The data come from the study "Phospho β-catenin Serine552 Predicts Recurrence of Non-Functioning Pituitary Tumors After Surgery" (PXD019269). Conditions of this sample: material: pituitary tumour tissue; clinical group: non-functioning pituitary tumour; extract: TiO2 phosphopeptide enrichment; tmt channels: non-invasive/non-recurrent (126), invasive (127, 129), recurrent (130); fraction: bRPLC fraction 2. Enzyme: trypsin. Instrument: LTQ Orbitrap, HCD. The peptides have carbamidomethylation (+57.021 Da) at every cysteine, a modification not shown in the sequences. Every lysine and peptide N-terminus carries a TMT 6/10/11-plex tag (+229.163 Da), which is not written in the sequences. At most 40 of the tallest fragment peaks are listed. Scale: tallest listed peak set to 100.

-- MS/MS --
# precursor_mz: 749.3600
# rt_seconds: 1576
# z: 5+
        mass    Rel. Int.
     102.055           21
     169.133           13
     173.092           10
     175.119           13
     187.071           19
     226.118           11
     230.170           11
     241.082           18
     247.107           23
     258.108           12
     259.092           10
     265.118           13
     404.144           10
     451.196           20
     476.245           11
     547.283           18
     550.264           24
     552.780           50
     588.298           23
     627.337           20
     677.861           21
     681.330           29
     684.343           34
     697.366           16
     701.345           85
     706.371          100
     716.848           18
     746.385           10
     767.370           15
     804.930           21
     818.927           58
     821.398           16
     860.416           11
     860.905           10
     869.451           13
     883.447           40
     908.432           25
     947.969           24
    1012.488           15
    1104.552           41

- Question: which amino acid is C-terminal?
  Arginine, symbol R.

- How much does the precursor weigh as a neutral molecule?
  The expression (m/z − 1.00728) × 5 evaluates to 3741.764 Da.

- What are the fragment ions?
  b11++ (706.37), b13++ (818.93), y10++ (552.78), y10 (1104.55), b14++ (883.45), y6 (684.34), y13++ (681.33), y8 (908.43), b15++ (947.97), y11++ (588.30), b10++ (677.86), Imm-E (102.06), b9++ (627.34), internal EG (187.07), y14++ (716.85), y5 (547.28), internal EE-H2O (241.08), y7 (821.40), b11-H2O++ (697.37), b16++ (1012.49), y15++ (767.37), y1 (175.12), internal QE (258.11), internal PQ (226.12), y4 (476.25), intact tag (230.17), b12-NH3++ (746.39), internal TA (173.09), internal EE (259.09)

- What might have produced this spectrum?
  QIAERPAEETGPQEEEGETAGEAPVSHHAATER
Estimated confidence: 99%

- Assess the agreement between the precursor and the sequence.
  Error -0.9 ppm vs. calculated m/z 749.3607.

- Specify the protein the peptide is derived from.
  Spectrin beta chain, erythrocytic (SPTB, P11277), residues 2080 to 2112.